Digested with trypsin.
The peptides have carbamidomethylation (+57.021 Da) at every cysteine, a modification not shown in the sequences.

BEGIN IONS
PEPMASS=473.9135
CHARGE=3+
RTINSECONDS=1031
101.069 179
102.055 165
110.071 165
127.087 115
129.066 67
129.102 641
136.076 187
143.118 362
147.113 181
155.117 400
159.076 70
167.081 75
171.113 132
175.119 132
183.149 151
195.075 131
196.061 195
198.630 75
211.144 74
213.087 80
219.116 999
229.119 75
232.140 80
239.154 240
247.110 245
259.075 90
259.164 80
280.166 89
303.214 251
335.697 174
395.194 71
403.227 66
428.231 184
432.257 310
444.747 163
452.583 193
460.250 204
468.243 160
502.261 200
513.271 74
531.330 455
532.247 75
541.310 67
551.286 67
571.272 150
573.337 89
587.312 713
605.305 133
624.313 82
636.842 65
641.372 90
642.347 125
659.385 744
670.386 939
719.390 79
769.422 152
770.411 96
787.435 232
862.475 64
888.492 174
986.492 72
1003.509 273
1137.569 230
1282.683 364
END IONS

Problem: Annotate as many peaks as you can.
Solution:
mz,ion
147.113,y1
303.214,y2
432.257,y3
531.330,y4
659.385,y5
787.435,y6
888.492,y7
444.747,y7²⁺
1003.509,y8
502.261,y8²⁺
587.312,y10²⁺
636.842,y11²⁺
247.110,b2
532.247,b5
129.102,y1-H2O
641.372,y5-H2O
642.347,y5-NH3
769.422,y6-H2O
770.411,y6-NH3
986.492,y8-NH3
219.116,a2
452.583,parent-CH4SO³⁺
468.243,parent-NH3³⁺
143.118,int GL-CO
171.113,int GL
229.119,int LD
102.055,immonium E

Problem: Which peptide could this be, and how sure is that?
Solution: M[Oxidation]VGLDTQQVERK - 0.99